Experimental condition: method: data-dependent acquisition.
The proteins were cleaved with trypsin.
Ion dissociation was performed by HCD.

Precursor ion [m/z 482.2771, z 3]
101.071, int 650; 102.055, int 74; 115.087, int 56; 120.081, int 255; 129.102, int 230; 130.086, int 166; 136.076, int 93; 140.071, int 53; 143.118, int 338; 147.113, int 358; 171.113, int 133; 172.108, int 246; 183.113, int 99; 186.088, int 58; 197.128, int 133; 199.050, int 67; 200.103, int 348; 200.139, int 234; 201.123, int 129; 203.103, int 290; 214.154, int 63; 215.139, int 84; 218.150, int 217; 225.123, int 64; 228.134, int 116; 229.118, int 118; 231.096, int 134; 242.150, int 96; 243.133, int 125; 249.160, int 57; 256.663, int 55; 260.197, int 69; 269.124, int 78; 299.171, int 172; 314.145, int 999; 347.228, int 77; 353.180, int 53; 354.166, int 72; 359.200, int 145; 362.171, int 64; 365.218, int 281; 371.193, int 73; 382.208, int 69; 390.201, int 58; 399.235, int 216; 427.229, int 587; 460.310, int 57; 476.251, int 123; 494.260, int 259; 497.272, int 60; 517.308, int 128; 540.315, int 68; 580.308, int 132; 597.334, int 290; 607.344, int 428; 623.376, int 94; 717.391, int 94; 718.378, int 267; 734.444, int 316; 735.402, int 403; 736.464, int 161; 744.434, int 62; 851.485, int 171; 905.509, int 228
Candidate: [Carbamidomethyl]-AANIIGIQIEFAK
Assignment confidence: 75%
Interpreted peaks:
314.145,b3
101.071,a1
427.229,b4
607.344,y5
735.402,y6
147.113,y1
200.103,b2
143.118,internal IG-CO
597.334,b6
365.218,y3
718.378,y6-NH3
494.260,y4
120.081,imm F
172.108,a2
200.139,y2-H2O
129.102,y1-H2O
905.509,y8
218.150,y2
399.235,a4
299.171,internal ANI
130.086,y1-NH3
359.200,y6-H2O++
171.113,internal IG
580.308,b6-NH3
201.123,y2-NH3
243.133,internal IE
476.251,y4-H2O
228.134,internal NI
183.113,y3++
242.150,internal IQ
717.391,y6-H2O
215.139,internal IE-CO
102.055,imm E
371.193,internal QIE
540.315,b5
225.123,internal IE-H2O
214.154,internal IQ-CO
390.201,internal IEF
186.088,internal AN
353.180,internal QIE-H2O